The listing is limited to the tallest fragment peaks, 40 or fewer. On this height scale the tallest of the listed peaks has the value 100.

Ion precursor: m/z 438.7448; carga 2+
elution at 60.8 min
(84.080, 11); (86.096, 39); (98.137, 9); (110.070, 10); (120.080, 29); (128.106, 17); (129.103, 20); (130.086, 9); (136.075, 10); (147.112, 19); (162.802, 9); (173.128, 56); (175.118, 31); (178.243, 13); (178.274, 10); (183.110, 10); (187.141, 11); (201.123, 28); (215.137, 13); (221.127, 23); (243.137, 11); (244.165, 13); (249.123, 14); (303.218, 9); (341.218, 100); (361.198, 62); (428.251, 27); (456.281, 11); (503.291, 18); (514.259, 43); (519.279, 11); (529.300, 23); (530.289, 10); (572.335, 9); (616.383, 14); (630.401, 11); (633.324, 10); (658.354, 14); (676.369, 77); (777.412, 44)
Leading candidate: VTFTSPPK
Chance of being right: 99%
Competing matches: -
PTMs: none
Chemical formula: C41H65N9O12
Backbone bonds with an ion: 7 of 7
Peak identities:
m/z 84.080: immonium K-NH3
m/z 120.080: immonium F
m/z 129.103: y1-H2O
m/z 130.086: y1-NH3
m/z 147.112: y1
m/z 173.128: a2
m/z 183.110: b2-H2O
m/z 201.123: b2
m/z 221.127: internal-TF-CO
m/z 244.165: y2
m/z 249.123: internal-TF
m/z 341.218: y3
m/z 428.251: y4
m/z 529.300: y5
m/z 633.324: b6
m/z 658.354: y6-H2O
m/z 676.369: y6
m/z 777.412: y7

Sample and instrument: Conditions of this sample: organism: Saccharomyces cerevisiae. Proteins were proteolysed with trypsin. The spectra were recorded with HCD fragmentation.